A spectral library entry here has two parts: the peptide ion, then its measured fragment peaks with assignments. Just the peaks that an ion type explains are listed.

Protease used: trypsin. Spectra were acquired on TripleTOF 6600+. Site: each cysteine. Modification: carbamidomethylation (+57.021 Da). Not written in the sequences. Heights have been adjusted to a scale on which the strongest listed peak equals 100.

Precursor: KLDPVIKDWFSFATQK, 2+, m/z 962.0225
(159.091 3) "Imm-W"
(357.219 8) "b3"
(376.222 3) "y3"
(438.307 3) "int. PVIK"
(666.408 7) "b6"
(681.355 7) "y6"
(739.419 3) "int. PVIKDW"
(783.930 7) "y13 2+"
(953.010 3) "precursor-H2O 2+"
(953.526 3) "precursor-NH3 2+"
(1014.518 7) "y8"
(1129.544 7) "y9"
(1242.673 3) "b10"
(1370.701 3) "y11"
(1681.861 3) "y14"
(1776.927 3) "b15"
(1923.031 100) "precursor"
Estimated confidence: firm, 99%

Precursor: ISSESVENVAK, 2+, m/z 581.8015
(129.102 3) "y1-H2O"
(147.113 6) "y1"
(173.129 19) "a2"
(183.113 2) "b2-H2O"
(189.088 4) "int. SE-CO"
(201.124 52) "b2"
(217.083 9) "int. SE"
(218.148 9) "y2"
(270.148 8) "b3-H2O"
(317.219 2) "y3"
(389.203 2) "a4"
(399.190 7) "b4-H2O"
(417.202 4) "b4"
(431.258 9) "y4"
(476.233 2) "a5"
(481.742 7) "y9 2+"
(504.231 4) "b5"
(516.249 4) "y10-H2O 2+"
(560.303 19) "y5"
(572.794 7) "precursor-H2O 2+"
(573.285 3) "precursor-NH3 2+"
(585.288 2) "b6-H2O"
(659.372 15) "y6"
(746.404 45) "y7"
(875.443 22) "y8"
(944.462 38) "y9-H2O"
(945.452 2) "b9"
(962.476 97) "y9"
(1016.477 2) "b10"
(1031.511 9) "y10-H2O"
(1049.510 100) "y10"
(1162.589 61) "precursor"
Estimated confidence: firm, 99%